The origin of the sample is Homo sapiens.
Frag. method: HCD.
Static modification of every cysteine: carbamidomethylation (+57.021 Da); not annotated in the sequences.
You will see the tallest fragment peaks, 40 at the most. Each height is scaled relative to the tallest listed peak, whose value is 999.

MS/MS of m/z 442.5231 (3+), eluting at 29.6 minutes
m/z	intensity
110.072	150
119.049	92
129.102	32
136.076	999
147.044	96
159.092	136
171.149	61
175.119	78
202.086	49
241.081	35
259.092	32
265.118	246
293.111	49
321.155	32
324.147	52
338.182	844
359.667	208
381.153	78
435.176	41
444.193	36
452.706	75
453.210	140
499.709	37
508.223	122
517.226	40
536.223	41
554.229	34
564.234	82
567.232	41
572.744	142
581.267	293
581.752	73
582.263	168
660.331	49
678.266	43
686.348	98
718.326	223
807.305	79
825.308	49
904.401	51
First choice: YEEWHQDYR
Est. probability: 0.99
Modified residues: none | Formula: C60H76N16O19 | Precursor error: +0.2 ppm | Share of listed intensity explained: 80% | Cleavages seen: 8 of 8 | Protein match: Ubiquitin carboxyl-terminal hydrolase 25 (USP25, Q9UHP3) | Location: 864-872 | Order not fixed by the main ion series: none
Assigned peaks: y1 at 175.12 | y2 at 338.18 | y3 at 453.21 | y4 at 581.27 | y5 at 718.33 | y5²⁺ at 359.67 | y6 at 904.40 | y6²⁺ at 452.71 | y7²⁺ at 517.23 | y8²⁺ at 581.75 | b2 at 293.11 | y2-NH3 at 321.16 | y6-NH3²⁺ at 444.19 | y7-H2O²⁺ at 508.22 | y8-H2O²⁺ at 572.74 | a2 at 265.12 | int. EE-H2O at 241.08 | int. EE at 259.09 | int. WH at 324.15 | int. HQD at 381.15 | int. WHQD at 567.23 | immonium H at 110.07 | immonium Y at 136.08 | immonium W at 159.09